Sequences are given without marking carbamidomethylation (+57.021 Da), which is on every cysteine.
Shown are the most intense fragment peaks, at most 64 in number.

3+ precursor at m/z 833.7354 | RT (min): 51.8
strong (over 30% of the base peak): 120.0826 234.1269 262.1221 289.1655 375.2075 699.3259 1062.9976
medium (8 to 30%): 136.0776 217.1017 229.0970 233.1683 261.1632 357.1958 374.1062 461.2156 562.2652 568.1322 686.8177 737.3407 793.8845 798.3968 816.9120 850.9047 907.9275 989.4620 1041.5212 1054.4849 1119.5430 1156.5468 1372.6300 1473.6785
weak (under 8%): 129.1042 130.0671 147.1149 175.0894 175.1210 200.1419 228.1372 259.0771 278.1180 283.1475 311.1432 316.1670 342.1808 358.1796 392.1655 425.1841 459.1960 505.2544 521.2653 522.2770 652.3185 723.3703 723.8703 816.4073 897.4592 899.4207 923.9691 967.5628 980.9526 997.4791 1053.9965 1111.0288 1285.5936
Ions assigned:
y1 +R 175.1210
y2 +N 289.1655
y4 +GD 461.2156
y5 +T 562.2652
y6 +H 699.3259
y7 +V 798.3968
y8 +V 897.4592
y10 +GS 1041.5212
y10^2 521.2653
y11 +D 1156.5468
y12 +E 1285.5936
y13 +S 1372.6300
y13^2 686.8177
y14 +T 1473.6785
y14^2 737.3407
y15^2 +L 793.8845
y16^2 +N 850.9047
y17^2 +N 907.9275
y18^2 +Y 989.4620
y19^2 +F 1062.9976
y20^2 +I 1119.5430
b2 +NF 262.1221
b3 +I 375.2075
b4 +F 522.2770
y17-NH3^2 899.4207
y18-NH3^2 980.9526
y19-H2O^2 1053.9965
y19-NH3^2 1054.4849
y20-NH3^2 1111.0288
b3-H2O 357.1958
b3-NH3 358.1796
b4-NH3 505.2544
a2 234.1269
int NL-CO 200.1419
int NL 228.1372
int NN 229.0970
int FI-CO 233.1683
int FI 261.1632
int YN 278.1180
int FY-CO 283.1475
int FY 311.1432
int NNL 342.1808
int FYN 425.1841
immonium F 120.0826
immonium Y 136.0776
Candidates:
1. NFIFYNNLTSEDGSVVHTGDNR	99%
Modified residues: none | Theoretical neutral mass: 2498.1462 Da | Intensity explained: 86% | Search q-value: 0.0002 | Species: Carnobacterium maltaromaticum | Order not shown by the fragments: N1-F2, G13-S14, G19-D20

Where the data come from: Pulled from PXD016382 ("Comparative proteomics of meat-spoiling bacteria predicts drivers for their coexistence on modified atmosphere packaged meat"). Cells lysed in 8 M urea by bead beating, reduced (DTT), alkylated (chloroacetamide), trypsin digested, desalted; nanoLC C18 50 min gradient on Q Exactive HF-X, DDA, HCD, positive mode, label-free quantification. Sample details: material: bacterial cells; medium: meat simulation medium; time: exponential growth phase. The peptides result from digestion with trypsin. Note that the data were acquired on Q Exactive HF-X with HCD fragmentation.